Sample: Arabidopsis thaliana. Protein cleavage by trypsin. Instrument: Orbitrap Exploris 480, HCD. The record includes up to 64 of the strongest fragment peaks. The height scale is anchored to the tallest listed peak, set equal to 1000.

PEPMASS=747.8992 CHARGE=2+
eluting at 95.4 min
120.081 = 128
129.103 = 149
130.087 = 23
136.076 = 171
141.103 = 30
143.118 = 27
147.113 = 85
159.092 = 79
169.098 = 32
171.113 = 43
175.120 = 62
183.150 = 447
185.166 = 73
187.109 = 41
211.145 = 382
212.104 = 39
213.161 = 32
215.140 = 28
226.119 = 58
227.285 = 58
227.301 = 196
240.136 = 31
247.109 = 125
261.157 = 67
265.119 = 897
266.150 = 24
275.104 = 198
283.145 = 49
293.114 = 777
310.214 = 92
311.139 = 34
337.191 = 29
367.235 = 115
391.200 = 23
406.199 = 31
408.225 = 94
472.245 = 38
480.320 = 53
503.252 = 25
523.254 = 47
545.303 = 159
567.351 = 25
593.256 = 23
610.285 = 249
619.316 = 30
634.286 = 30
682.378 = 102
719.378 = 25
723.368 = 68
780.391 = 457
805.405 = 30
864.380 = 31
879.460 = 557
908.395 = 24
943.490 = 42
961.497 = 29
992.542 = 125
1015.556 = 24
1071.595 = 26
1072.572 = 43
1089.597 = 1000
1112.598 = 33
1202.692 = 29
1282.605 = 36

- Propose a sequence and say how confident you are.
  EYIPIVGISDFNK (very high)

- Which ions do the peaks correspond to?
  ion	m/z
immonium F	120.081
y1-H2O	129.103
y1-NH3	130.087
immonium Y	136.076
internal GI-CO	143.118
y1	147.113
internal GI	171.113
internal IP-CO	183.150
internal IV-CO	185.166
internal IP	211.145
internal IV	213.161
y2	261.157
a2	265.119
b2-H2O	275.104
b2	293.114
internal PIV	310.214
internal PIVG	367.235
y3-NH3	391.200
b3	406.199
y3	408.225
internal PIVGI	480.320
b4	503.252
y4	523.254
y10^2	545.303
internal PIVGIS	567.351
y5-NH3	593.256
y5	610.285
y6	723.368
y7	780.391
y8	879.460
y9	992.542
y10-H2O	1071.595
y10-NH3	1072.572
y10	1089.597
y11	1202.692

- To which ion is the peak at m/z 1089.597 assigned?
  The m/z 1089.597 peak is y10, meaning the last 10 residues (PIVGISDFNK), charge 1+.

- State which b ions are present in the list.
  b2, b3 and b4.